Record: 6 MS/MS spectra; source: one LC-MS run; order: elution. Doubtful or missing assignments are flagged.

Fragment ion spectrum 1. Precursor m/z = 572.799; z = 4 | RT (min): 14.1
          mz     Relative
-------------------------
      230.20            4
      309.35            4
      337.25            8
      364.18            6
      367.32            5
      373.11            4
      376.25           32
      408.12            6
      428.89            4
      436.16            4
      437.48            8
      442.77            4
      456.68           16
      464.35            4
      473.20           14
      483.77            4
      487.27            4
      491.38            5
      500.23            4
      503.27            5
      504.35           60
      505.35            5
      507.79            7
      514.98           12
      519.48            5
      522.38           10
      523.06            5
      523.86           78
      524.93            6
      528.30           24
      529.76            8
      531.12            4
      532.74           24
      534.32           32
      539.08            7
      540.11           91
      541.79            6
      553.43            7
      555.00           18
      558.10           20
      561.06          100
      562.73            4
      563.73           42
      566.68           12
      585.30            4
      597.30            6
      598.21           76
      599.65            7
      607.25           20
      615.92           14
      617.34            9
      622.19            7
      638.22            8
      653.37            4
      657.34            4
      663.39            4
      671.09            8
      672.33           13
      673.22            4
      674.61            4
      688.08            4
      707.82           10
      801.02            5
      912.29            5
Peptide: [TMT6plex]-SDQQGEALDSS[Phospho]QK[TMT6plex]K[TMT6plex]
How sure: 50%
Other candidates: [TMT6plex]-SDQQGEALDS[Phospho]SQK[TMT6plex]K[TMT6plex] - 50%
The site of the modification is ambiguous.
Source protein: Leucine-rich repeat flightless-interacting protein 1 (LRRFIP1, Q32MZ4)
Species: Homo sapiens
Peak labels (best match): y1 at 376.25; b7(2+) at 473.20; y4(2+) at 514.98; b8(2+) at 529.76; y10(3+) at 534.32; y6(2+) at 615.92; y7(2+) at 672.33; y8(2+) at 707.82; y10(2+) at 801.02

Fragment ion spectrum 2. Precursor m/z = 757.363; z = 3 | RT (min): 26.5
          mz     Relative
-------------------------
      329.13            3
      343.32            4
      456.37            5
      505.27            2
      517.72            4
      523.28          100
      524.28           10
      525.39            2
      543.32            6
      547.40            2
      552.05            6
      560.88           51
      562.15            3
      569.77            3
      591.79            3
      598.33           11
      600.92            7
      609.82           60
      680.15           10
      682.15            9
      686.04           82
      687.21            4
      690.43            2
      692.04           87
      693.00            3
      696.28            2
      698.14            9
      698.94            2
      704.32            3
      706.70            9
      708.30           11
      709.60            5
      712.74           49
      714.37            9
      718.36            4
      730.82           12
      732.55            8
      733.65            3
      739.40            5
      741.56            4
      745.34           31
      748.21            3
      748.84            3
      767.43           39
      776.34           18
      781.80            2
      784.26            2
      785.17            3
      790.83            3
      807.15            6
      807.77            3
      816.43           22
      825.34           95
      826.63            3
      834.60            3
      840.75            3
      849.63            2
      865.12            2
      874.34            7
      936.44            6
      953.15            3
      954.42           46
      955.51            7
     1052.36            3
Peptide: [TMT6plex]-IIS[Phospho]PGSSTPSSTRS[Phospho]PPPGR
How sure: 45%
Other candidates: [TMT6plex]-IISPGSST[Phospho]PSSTRS[Phospho]PPPGR - 25%; [TMT6plex]-IISPGS[Phospho]STPSSTRS[Phospho]PPPGR - 15%; [TMT6plex]-IISPGSS[Phospho]TPSSTRS[Phospho]PPPGR - 15%
The site of the modification is ambiguous.
Source protein: Regulation of nuclear pre-mRNA domain-containing protein 2 (RPRD2, Q5VT52)
Species: Homo sapiens
Peak labels (best match): y3 at 329.13; b1 at 343.32; b2 at 456.37; y5 at 523.28; y5+i at 524.28; y11-H3PO4(2+) or y10(2+) at 560.88; b10-H3PO4(2+) at 569.77; y11(2+) at 609.82; y6 at 690.43; b12(2+) at 712.74; y15(2+) at 776.34; b14-H3PO4(2+) at 825.34; y9-H3PO4 at 936.44; b8-H3PO4 at 954.42; b8-H3PO4+i at 955.51

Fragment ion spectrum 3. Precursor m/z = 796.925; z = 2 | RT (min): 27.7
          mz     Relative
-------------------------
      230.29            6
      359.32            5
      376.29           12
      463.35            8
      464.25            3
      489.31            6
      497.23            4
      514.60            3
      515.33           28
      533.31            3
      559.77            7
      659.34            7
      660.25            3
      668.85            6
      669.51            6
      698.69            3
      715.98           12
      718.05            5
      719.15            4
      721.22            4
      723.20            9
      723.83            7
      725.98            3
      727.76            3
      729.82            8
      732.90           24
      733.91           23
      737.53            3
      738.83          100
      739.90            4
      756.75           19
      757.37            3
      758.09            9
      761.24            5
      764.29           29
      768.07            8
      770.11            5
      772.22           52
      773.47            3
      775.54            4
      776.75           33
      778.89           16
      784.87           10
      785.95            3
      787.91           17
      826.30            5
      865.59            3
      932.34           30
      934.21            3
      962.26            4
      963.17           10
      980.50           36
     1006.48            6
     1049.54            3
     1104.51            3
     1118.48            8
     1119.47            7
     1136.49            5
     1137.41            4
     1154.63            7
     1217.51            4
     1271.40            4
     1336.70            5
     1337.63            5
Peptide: [TMT6plex]-ESS[Phospho]PSHGLLK[TMT6plex]
How sure: 70%
Other candidates: [TMT6plex]-ESSPS[Phospho]HGLLK[TMT6plex] - 25%
The site of the modification is ambiguous.
Source protein: Deubiquitinating protein VCPIP1 (VCPIP1, Q96JH7)
Species: Homo sapiens
Peak labels (best match): y1 at 376.29; y2 at 489.31; b3-H3PO4 at 515.33; y4 at 659.34; y4+i at 660.25; precursor-H2O(2+) at 787.91; y6-H2O at 865.59; b6 at 934.21; y7 at 980.50; b8-H3PO4 at 1006.48; y8-H3PO4 at 1049.54; b8 at 1104.51; y9-H3PO4 at 1136.49; y9-H3PO4+i at 1137.41

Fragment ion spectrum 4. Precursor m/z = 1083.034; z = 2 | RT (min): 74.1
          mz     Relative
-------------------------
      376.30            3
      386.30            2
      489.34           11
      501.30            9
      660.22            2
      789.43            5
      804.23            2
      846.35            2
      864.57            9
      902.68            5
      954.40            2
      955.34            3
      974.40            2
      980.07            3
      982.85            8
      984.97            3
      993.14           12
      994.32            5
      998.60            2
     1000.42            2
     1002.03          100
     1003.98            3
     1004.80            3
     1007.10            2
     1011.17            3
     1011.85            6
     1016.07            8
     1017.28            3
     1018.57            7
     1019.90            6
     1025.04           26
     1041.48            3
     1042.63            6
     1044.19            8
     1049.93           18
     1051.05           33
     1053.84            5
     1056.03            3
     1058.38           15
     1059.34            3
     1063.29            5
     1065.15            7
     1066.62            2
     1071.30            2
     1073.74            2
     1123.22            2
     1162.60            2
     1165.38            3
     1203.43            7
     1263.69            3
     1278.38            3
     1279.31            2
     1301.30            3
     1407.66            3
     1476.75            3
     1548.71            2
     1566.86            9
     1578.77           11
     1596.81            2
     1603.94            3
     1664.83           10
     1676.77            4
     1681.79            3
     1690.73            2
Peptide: [TMT6plex]-M[Oxidation]SPNETLFLES[Phospho]TNK[TMT6plex]
How sure: 75%
Other candidates: [TMT6plex]-M[Oxidation]SPNETLFLEST[Phospho]NK[TMT6plex] - 15%
The site of the modification is ambiguous.
Peak labels (best match): y1 at 376.30; y4-H3PO4 at 660.22; y5-H3PO4 at 789.43; b5 at 804.23; y6-H3PO4 at 902.68; b7 at 1018.57; y8-H3PO4 at 1162.60; b8 at 1165.38; y9-H3PO4 at 1263.69; b10 at 1407.66; b11-H3PO4 at 1476.75; y12-H3PO4 at 1603.94; y13-H3PO4 at 1690.73

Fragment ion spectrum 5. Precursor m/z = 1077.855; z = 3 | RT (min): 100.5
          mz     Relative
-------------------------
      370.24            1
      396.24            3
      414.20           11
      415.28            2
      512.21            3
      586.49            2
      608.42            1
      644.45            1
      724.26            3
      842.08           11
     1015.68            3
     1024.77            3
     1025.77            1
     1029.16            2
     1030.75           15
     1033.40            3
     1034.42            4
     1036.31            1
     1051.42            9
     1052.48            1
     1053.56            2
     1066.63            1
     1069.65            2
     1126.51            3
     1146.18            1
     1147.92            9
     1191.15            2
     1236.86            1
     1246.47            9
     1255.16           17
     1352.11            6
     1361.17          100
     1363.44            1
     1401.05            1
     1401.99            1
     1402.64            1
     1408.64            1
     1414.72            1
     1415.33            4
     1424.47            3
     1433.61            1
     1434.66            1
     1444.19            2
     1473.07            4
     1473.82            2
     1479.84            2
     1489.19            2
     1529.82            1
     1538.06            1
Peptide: [TMT6plex]-TT[Phospho]PDQELAPASEPVWERPWSVEEIR
How sure: 90%
Other candidates: [TMT6plex]-T[Phospho]TPDQELAPASEPVWERPWSVEEIR - 5%
The site of the modification is ambiguous.
Mods: a TMT 6/10/11-plex tag on the N-terminus and phosphorylation on T2
Formula: C138[13C]4H217N35[15N]O48P
Calculated monoisotopic mass: 3230.5488 Da
Source protein: WASH complex subunit 2A (WASHC2A, Q641Q2)
Species: Homo sapiens
Peak labels (best match): b2-H3PO4 at 414.20; b2-H3PO4+i at 415.28; b2 at 512.21; b4 at 724.26; y13(2+) at 842.08; y8 at 1015.68; b16(2+) at 1030.75; y17(2+) at 1034.42; y19(2+) at 1126.51; y21-NH3(2+) at 1246.47; b23(2+) at 1473.07

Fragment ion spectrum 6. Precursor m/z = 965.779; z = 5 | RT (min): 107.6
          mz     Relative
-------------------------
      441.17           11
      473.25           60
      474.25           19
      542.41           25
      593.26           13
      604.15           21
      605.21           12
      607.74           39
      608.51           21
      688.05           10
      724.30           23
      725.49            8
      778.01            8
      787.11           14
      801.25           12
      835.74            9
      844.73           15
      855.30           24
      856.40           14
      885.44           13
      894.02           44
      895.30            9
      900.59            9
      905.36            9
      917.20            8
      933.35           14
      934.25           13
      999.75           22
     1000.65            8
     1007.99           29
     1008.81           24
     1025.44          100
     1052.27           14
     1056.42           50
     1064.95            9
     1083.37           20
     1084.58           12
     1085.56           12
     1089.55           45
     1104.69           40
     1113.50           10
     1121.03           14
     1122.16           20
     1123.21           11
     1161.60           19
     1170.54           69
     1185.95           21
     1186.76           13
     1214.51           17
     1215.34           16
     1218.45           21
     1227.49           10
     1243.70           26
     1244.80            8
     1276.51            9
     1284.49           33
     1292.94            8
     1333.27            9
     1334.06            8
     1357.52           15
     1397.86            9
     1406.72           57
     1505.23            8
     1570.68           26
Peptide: [TMT6plex]-FSEMMNNMGGDEDVDLPEVDGADDDS[Phospho]QDS[Phospho]DDEK[TMT6plex]MPDLE
How sure: 90%
Mods: a TMT 6/10/11-plex tag on the N-terminus, phosphorylation on S26, phosphorylation on S29 and a TMT 6/10/11-plex tag on K33
Formula: C183[13C]8H294N44[15N]2O87P2S4
Calculated monoisotopic mass: 4823.8563 Da
Source protein: Prostaglandin E synthase 3 (PTGES3, Q15185)
Species: Homo sapiens
Peak labels: y4 at 473.25; y4+i at 474.25; b3 at 593.26; y5 at 604.15; b8(2+) at 607.74; b4 at 724.30; b4+i at 725.49; b5 at 855.30; b5+i at 856.40; b14(2+) at 894.02; b17(2+) at 1056.42; b7 at 1083.37; b19-H2O(2+) at 1161.60; b19(2+) at 1170.54; y18(2+) at 1185.95; b8 at 1214.51; y20(2+) at 1292.94; y21(2+) at 1357.52

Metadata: Source organism: Homo sapiens. The study examines how short (3 h) amino acid withdrawal remodels the phosphoproteome of cytosolic and nuclear fractions of HEK293T cells. Fractionated samples from fed and starved cells were combined by TMT labelling, enriched for phosphopeptides and split into high-pH fractions. Sample details: strain: HEK293T; material: cells; extract: phosphopeptide enrichment (Fe-NTA); fraction: 5. Cleavage enzyme: trypsin. The mass spectrometer used was Orbitrap Fusion Lumos, with CID as the fragmentation method. The fragment scans are low resolution (about ±0.5 m/z).